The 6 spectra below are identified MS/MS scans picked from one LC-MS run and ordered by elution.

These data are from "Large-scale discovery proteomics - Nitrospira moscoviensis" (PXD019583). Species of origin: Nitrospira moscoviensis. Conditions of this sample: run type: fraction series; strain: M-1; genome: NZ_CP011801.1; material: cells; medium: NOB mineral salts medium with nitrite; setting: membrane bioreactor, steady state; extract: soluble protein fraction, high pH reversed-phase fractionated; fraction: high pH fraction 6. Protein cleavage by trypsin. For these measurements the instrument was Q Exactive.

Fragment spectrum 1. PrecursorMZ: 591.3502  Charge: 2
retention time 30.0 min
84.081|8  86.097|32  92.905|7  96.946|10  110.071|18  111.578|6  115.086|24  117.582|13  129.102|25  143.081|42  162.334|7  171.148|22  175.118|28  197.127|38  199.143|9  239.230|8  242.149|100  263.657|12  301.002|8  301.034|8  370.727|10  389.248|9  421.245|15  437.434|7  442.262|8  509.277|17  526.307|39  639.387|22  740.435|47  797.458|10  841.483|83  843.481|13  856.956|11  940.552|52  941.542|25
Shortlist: {"AAVVTTIHTLR": "near certain, 99%"}
Modified residues: none
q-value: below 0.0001
From protein: Methionine synthase (metH, A0A0K2GCU2)
Location: 1024-1034
Ions assigned: imm. L/I 86.097; imm. H 110.071; a2 115.086; b2 143.081; int(VV-CO) 171.148; y1 175.118; int(VV) 199.143; b3 242.149; y3 389.248; y7++ 421.245; b5 442.262; y4-NH3 509.277; y4 526.307; y5 639.387; y6 740.435; y7 841.483; y8 940.552

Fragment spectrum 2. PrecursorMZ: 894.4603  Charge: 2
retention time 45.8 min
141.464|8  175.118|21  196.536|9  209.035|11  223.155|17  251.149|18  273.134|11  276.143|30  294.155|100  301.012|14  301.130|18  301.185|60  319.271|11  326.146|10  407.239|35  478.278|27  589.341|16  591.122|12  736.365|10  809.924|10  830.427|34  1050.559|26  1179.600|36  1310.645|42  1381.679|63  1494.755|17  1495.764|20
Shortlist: {"GVHLAMEYLTQQNKR": "very likely, 90%"}
Modified residues: none
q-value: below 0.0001
From protein: Glutamate synthase [NADPH] small chain (gltD, A0A0K2GGQ9)
Location: 255-269
Ions assigned: y1 175.118; int(HL-CO) 223.155; int(HL) 251.149; b3-H2O 276.143; b3 294.155; b4 407.239; b5 478.278; y8 1050.559; y9 1179.600; y10 1310.645; y11 1381.679; y12 1494.755; y12 M+1 1495.764

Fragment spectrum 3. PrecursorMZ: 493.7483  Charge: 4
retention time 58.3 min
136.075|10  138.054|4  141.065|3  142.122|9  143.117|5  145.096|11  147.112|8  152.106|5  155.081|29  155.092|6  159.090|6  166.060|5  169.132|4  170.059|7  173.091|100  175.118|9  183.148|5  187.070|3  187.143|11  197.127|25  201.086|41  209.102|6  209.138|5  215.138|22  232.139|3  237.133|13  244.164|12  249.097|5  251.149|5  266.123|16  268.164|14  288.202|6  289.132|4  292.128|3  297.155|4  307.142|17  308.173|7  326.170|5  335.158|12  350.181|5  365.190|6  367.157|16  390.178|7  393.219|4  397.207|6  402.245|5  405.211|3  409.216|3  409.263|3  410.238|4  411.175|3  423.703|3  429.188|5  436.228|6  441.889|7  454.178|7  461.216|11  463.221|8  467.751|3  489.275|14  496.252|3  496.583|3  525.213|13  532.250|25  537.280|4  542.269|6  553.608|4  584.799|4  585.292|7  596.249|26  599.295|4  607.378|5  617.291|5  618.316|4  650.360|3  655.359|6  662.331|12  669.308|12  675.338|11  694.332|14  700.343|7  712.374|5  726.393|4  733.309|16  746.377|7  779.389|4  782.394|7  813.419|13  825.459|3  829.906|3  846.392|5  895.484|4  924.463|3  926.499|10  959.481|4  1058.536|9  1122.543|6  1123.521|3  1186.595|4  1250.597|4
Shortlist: {"AELTAVHQYLLHAAM[Oxidation]C[Carbamidomethyl]K": "near certain, 99%"}
Modified residues: oxidation on M15 and carbamidomethylation on C16
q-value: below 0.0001
From protein: Bacterioferritin (bfrA, A0A0K2G9N6)
Location: 17-33
Ions assigned: imm. Y 136.075; y1 147.112; a2 173.091; b2 201.086; y2-H2O 289.132; y2 307.142; int(AVH) 308.173; y6-CH4SO++ 335.158; int(VHQ) 365.190; y6++ 367.157; y3-CH4SO 390.178; b4-H2O 397.207; int(QYL) 405.211; int(TAVH) 409.216; y7++ 423.703; int(HQY) 429.188; int(AVHQ) 436.228; y3 454.178; y4-CH4SO 461.216; y11+++ 463.221; y12+++ 496.252; y12+++ M+1 496.583; y4 525.213; y5-CH4SO 532.250; int(HQYL) 542.269; y14+++ 553.608; y5 596.249; y10-NH3++ 617.291; y11-CH4SO++ 662.331; y6-CH4SO 669.308; y11++ 694.332; y6 733.309; y13++ 779.389; y7-CH4SO 782.394; y14++ 829.906; y7 846.392; y8-CH4SO 895.484; y8 959.481; y9-CH4SO 1058.536; y9 1122.543; y10-CH4SO 1186.595; y10 1250.597

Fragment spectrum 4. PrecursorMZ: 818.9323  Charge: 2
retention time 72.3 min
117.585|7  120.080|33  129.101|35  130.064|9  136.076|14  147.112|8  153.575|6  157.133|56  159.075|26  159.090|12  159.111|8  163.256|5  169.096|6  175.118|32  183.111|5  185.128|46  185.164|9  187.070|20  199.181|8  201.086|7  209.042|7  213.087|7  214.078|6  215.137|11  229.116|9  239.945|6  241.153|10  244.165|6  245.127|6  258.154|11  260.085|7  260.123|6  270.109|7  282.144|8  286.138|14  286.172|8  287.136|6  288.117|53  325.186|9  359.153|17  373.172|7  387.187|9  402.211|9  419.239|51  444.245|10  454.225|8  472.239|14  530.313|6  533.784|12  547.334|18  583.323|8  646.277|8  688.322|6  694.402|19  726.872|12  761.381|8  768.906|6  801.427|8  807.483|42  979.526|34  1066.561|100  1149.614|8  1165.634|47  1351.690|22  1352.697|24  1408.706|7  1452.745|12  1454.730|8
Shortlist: {"ALTGEVSGDLFKPFR": "near certain, 99%"}
Modified residues: none
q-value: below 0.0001
From protein: Putative Sulfite reductase, contains SirA-like domain (NITMOv2_0334, A0A0K2G838)
Location: 35-49
Ions assigned: imm. F 120.080; a2 157.133; int(TG) 159.075; y1 175.118; b2 185.128; int(GE) 187.070; int(LT) 215.137; int(EV) 229.116; int(PF) 245.127; int(SGD) 260.085; int(TGE-H2O) 270.109; int(GEV) 286.138; b3 286.172; int(TGE) 288.117; b4-H2O 325.186; int(VSGD) 359.153; int(GEVS) 373.172; int(TGEV) 387.187; y3-NH3 402.211; y3 419.239; a5 444.245; b5-H2O 454.225; b5 472.239; y4-NH3 530.313; y9++ 533.784; y4 547.334; y10++ 583.323; y5 694.402; y13++ 726.872; y6 807.483; y8 979.526; y9 1066.561; y10 1165.634; y12 1351.690; y12 M+1 1352.697; y13 1452.745

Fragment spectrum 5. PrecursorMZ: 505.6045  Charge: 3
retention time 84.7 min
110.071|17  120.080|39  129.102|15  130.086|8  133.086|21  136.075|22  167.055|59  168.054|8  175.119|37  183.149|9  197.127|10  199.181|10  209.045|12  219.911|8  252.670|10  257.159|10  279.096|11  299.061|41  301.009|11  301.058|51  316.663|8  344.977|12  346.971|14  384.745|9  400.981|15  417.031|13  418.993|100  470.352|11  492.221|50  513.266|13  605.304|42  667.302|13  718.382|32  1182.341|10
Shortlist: {"QGDLVNGIILGMER": "very likely, 90%"}
Modified residues: none
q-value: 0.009
From protein: Transcription termination/antitermination protein NusA (nusA, A0A0K2GIS2)
Location: 134-147
Ions assigned: y1 175.119; y4 492.221; b5 513.266; y5 605.304; b7-NH3 667.302; y6 718.382

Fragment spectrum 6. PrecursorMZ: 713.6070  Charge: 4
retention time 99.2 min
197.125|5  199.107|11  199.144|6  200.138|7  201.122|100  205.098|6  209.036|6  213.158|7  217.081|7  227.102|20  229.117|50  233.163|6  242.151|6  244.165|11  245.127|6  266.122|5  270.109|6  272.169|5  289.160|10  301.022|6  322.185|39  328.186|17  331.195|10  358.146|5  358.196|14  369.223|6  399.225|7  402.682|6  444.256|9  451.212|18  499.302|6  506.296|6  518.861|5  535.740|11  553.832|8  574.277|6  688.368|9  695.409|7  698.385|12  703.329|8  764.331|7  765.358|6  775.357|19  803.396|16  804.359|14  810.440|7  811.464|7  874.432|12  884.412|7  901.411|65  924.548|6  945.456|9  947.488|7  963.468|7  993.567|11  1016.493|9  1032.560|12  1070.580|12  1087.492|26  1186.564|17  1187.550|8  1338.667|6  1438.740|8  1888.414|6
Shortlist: {"DIVAVDLTHPFAADTVVWPTEHDFR": "very likely, 90%"}
Modified residues: none
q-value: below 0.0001
From protein: Putative cyclase (NITMOv2_2228, A0A0K2GCQ4)
Location: 38-62
Ions assigned: int(PT) 199.107; int(VV) 199.144; a2 201.122; int(IV) 213.158; int(DT) 217.081; b2 229.117; int(PF) 245.127; y2 322.185; b3 328.186; b4 399.225; y6++ 402.682; y7++ 451.212; y8-NH3++ 535.740; y4 574.277; y5 703.329; y6 804.359; y7 901.411; y8 1087.492; y9 1186.564